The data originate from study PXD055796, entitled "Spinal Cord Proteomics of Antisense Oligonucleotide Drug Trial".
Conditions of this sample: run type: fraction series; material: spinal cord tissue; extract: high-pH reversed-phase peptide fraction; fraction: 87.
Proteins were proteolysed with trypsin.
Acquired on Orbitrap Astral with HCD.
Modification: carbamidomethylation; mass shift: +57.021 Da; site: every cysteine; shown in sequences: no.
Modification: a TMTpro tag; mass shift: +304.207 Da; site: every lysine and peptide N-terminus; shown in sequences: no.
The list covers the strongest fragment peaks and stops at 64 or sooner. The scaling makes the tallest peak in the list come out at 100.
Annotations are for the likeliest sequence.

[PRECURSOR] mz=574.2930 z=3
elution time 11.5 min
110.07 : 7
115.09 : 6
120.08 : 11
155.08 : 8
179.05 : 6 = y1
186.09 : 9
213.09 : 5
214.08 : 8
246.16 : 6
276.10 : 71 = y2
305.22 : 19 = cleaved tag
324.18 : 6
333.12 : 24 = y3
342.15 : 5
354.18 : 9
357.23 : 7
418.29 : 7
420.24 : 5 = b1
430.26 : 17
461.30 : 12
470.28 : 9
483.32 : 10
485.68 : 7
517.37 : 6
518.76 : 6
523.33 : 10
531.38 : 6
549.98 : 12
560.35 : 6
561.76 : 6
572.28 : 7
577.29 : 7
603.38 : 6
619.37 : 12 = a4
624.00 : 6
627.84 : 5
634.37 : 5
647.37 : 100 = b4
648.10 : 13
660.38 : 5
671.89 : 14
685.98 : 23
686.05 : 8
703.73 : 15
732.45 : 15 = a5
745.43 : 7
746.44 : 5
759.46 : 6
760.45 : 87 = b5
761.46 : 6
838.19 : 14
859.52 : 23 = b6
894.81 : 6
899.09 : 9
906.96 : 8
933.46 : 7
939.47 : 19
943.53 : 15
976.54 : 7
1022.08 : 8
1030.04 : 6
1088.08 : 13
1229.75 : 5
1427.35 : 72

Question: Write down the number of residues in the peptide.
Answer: The peptide has 14 residues.

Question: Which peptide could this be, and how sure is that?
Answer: DLGGIVLANACGPC
ID confidence: 99%